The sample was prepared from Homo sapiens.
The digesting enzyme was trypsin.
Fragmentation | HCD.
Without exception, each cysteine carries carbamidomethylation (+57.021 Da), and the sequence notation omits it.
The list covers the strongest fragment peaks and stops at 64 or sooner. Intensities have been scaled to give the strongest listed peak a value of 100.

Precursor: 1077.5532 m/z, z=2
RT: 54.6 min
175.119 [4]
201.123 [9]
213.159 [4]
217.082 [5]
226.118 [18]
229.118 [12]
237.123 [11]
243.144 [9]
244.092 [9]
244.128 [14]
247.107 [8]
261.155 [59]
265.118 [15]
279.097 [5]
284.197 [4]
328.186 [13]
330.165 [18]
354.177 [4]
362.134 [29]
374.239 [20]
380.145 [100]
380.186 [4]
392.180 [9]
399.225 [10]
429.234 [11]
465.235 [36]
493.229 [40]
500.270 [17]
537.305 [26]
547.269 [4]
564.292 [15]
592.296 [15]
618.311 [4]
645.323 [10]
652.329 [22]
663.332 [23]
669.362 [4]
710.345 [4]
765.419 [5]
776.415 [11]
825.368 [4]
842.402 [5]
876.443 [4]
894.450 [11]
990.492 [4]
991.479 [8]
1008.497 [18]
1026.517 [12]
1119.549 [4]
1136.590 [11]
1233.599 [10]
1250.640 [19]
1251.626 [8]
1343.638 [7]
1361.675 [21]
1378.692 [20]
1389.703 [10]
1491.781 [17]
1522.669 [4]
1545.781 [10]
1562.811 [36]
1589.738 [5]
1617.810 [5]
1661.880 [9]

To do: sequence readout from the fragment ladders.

For precursor m/z 1077.5532 and charge 2+: neutral mass 2153.092 Da.

The y-ion series, read from the C-terminus, with a start of 19.018 (water plus a proton):
y2 261.155: +242.137 = a gap that could be E + L/I, or K + N
y3 374.239: +113.084 = L/I
y4 537.305: +163.066 = Y
y5 652.329: +115.024 = D
y6 765.419: +113.090 = L/I
y7 894.450: +129.031 = E
y8 1008.497: +114.047 = N
y9 1136.590: +128.093 = K
y10 1250.640: +114.050 = N
y11 1378.692: +128.052 = Q
y12 1491.781: +113.089 = L/I
y13 1562.811: +71.030 = A
y14 1661.880: +99.069 = V
The whole peptide (MH+) lies 492.22 above the last y ion, matching an unread stretch

b ladder, read from the N-terminal end, beginning with a proton (1.007):
b2 265.118: +264.111 = a gap that could be T + Y
b3 380.145: +115.027 = D
b4 493.229: +113.084 = L/I
b5 592.296: +99.067 = V
b6 663.332: +71.036 = A
b7 776.415: +113.083 = L/I
b ion 1389.703: +613.288 = an unread stretch
b ion 1617.810: +228.107 = a gap that could be D + L/I, or E + V, or M + P

From these steps alone: [gap 264.111]DLVALQNKNELDYL[gap 242.137]. Each L may be isoleucine.

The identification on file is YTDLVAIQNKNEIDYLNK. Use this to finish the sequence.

264.111: YT, 264.111 by calculation
242.137: NK, 242.138 by calculation
Whole peptide: calculated 2153.100 Da, measured 2153.092.

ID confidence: 0.99
Peaks accounted for: [(201.12, "int. DL-CO"), (213.16, "int. LV"), (217.08, "int. TD"), (229.12, "int. DL"), (237.12, "a2"), (243.14, "y2-H2O"), (244.09, "int. NE"), (244.13, "y2-NH3"), (247.11, "b2-H2O"), (261.16, "y2"), (265.12, "b2"), (279.10, "int. DY"), (284.20, "int. LVA"), (328.19, "int. DLV"), (330.17, "int. TDL"), (362.13, "b3-H2O"), (374.24, "y3"), (380.15, "b3"), (392.18, "int. IDY"), (399.23, "int. DLVA"), (429.23, "int. TDLV"), (465.24, "a4"), (493.23, "b4"), (537.31, "y4"), (592.30, "b5"), (645.32, "b6-H2O"), (652.33, "y5"), (663.33, "b6"), (765.42, "y6"), (776.42, "b7"), (876.44, "y7-H2O"), (894.45, "y7"), (990.49, "y8-H2O"), (991.48, "y8-NH3"), (1008.50, "y8"), (1136.59, "y9"), (1233.60, "y10-NH3"), (1250.64, "y10"), (1361.68, "y11-NH3"), (1378.69, "y11"), (1389.70, "b12"), (1491.78, "y12"), (1545.78, "y13-NH3"), (1562.81, "y13"), (1617.81, "b14"), (1661.88, "y14")]